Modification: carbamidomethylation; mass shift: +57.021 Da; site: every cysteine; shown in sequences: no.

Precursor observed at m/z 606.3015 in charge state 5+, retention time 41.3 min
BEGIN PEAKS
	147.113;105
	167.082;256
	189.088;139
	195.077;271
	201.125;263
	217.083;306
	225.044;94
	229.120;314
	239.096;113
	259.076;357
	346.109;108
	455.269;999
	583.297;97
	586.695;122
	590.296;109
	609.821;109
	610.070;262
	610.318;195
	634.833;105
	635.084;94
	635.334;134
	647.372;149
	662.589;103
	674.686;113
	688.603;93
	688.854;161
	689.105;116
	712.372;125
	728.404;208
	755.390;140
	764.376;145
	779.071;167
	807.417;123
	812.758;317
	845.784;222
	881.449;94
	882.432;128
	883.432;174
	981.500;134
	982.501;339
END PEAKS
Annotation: y(7)^2+ at 455.27, b(2)-18 at 259.08, y(20)^3+ at 812.76, y(21)^3+ at 845.78, y(19)^3+ at 779.07, y(12)^2+ at 755.39, y(17)^3+ at 712.37, y(16)^3+ at 674.69, b(3)-18 at 346.11, y(1) at 147.11, y(14)^3+ at 583.30
Assignment: EM(ox)SEVTAELHHTHKELDDLRQHLDK (prob. 90%)
Monoisotopic mass: 3026.4516 Da; Intensity explained: 36%; Stretches of unproven order: E1-E4, A7-E8, T12-H13, K14-D18, L19-D24

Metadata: The sample was sourced from Homo sapiens. Proteins were cut into peptides with trypsin. MS/MS fragmentation: HCD.